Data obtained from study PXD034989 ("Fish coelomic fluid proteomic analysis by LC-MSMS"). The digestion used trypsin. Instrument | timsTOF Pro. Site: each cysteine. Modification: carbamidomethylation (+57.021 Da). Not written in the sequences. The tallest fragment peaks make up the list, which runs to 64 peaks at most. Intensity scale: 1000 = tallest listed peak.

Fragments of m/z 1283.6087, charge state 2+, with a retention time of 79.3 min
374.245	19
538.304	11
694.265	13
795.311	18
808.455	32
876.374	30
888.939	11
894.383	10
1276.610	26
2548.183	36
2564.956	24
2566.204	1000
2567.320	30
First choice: ASYADGETVGVNCLTGYTGLYNLK
How sure: toss-up
Precursor neutral mass: 2565.203 Da
Peak annotations:
374.245 → y3
694.265 → b7
795.311 → b8
808.455 → y7
876.374 → b9-18
894.383 → b9
2566.204 → parent